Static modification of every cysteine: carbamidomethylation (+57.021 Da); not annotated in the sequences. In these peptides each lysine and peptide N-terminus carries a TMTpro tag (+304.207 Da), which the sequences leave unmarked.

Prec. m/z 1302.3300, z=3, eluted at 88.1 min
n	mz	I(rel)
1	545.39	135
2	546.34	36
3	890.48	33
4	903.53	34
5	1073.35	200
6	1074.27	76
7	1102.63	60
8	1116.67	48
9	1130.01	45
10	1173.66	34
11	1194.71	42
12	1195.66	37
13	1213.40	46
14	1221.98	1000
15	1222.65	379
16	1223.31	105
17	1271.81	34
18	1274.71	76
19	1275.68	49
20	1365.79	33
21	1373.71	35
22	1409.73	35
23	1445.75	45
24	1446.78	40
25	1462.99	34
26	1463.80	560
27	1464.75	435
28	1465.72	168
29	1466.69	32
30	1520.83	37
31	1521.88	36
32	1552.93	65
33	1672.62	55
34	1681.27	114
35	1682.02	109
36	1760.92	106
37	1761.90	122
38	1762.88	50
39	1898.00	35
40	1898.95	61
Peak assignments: 545.39 (y5), 546.34 (y5 isotope), 890.48 (b6), 903.53 (y9), 1073.35 (y21^2), 1102.63 (y11), 1173.66 (y12), 1221.98 (y24^2), 1274.71 (y13), 1275.68 (y13 isotope), 1373.71 (y14), 1445.75 (b12-H2O), 1463.80 (b12), 1464.75 (b12 isotope), 1520.83 (y15), 1521.88 (y15 isotope), 1681.27 (b31^2), 1760.92 (b15), 1761.90 (b15 isotope)
Interpretation: LGCSPAN[+0.9840]GNSTVPSLPDNNALFVTAAQTSGLPSSVR
Reliability: 35%
Alternatives: LGCSPANGNSTVPSLPDNN[+0.9840]ALFVTAAQTSGLPSSVR (prob. 10%); LGCSPANGNSTVPSLPDN[+0.9840]NALFVTAAQTSGLPSSVR (prob. 10%); LGCSPANGN[+0.9840]STVPSLPDNNALFVTAAQTSGLPSSVR (prob. 5%)
Neutral mass: 3903.968 Da

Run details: In terms of species, the sample is from Homo sapiens. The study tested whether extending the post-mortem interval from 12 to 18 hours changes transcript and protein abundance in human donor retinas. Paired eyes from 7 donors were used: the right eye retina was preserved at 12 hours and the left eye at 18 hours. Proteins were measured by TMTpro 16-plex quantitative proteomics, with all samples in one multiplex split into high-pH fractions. Conditions of this sample: material: retina (macular punch inferior to fovea); mixed in multiplex: post-mortem interval 12 h and 18 h, 7 donors; fraction: high pH fraction 29% acetonitrile. Cleaved with trypsin. Acquisition: CID on Orbitrap Eclipse. Fragment m/z values are accurate only to about 0.5.